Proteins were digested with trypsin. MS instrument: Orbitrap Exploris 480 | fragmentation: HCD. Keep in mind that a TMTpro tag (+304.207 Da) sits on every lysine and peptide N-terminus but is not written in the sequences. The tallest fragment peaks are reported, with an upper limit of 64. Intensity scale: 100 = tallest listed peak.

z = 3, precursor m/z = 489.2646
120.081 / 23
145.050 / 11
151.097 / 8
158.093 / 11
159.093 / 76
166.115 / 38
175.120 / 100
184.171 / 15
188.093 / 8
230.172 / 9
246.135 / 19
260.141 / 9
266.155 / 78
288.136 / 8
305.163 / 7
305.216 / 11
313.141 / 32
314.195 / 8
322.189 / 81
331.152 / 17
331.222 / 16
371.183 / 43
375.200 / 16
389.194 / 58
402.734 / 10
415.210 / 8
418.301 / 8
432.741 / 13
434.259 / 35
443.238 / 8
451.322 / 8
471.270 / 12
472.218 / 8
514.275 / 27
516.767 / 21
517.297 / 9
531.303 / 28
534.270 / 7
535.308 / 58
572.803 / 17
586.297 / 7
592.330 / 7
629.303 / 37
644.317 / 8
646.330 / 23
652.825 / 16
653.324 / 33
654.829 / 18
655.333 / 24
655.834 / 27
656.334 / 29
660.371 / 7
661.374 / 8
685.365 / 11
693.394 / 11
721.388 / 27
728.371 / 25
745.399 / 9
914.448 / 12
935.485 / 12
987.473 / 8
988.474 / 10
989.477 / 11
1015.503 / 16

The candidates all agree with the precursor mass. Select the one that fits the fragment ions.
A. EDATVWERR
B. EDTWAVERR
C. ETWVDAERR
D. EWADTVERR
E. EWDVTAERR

Answer: C
How many b and y ions does each candidate match? 7 for A, 6 for B, 12 for C, 7 for D and 9 for E.

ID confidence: 99%
Ion assignments: {"158.093": "y1-NH3", "159.093": "imm W", "166.115": "y2(2+)", "175.120": "y1", "260.141": "internal TW-CO", "266.155": "y4(2+)", "288.136": "internal TW", "305.216": "intact tag", "314.195": "y2-NH3", "331.222": "y2", "434.259": "b1", "443.238": "y3-NH3", "472.218": "internal DAER", "514.275": "y4-NH3", "516.767": "y8(2+)", "517.297": "b2-H2O", "531.303": "y4", "535.308": "b2", "629.303": "y5-NH3", "646.330": "y5", "693.394": "a3", "721.388": "b3", "728.371": "y6-NH3", "745.399": "y6", "914.448": "y7-NH3", "935.485": "b5", "1015.503": "y8-NH3"}